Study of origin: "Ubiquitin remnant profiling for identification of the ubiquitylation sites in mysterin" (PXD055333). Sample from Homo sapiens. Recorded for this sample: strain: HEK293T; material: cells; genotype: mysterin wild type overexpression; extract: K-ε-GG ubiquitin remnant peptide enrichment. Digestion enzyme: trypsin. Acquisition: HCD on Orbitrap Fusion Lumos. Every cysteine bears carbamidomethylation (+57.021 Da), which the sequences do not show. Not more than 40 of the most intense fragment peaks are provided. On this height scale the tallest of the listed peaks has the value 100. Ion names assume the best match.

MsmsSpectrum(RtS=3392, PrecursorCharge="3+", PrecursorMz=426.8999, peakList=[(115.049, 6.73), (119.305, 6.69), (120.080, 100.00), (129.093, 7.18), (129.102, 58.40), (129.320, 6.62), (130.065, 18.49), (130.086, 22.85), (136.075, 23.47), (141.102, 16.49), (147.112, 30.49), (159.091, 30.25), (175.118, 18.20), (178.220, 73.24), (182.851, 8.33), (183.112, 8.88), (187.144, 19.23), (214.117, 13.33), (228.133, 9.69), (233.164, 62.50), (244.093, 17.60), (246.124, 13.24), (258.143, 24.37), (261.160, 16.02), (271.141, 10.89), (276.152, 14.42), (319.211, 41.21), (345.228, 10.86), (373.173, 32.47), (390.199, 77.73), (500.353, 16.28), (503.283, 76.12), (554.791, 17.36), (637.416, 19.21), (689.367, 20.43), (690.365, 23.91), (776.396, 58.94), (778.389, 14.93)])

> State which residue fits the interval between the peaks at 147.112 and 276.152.
Peak-to-peak difference 129.040; matches glutamate (E), residue mass 129.043.

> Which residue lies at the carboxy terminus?
K (lysine).

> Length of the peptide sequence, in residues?
9 residues long.

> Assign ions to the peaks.
y1 +K (147.11); y2 +E (276.15); y3 +N (390.20); y4 +I (503.28); y5 +W (689.37); b2 +LF (261.16); b5 +K(gg)SW (776.40); y1-H2O (129.10); y1-NH3 (130.09); y2-H2O (258.14); y3-NH3 (373.17); a2 (233.16); internal IN (228.13); internal NE (244.09); immonium F (120.08); immonium W (159.09)

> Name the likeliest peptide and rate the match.
1) LFK(gg)SWINEK, probability 0.99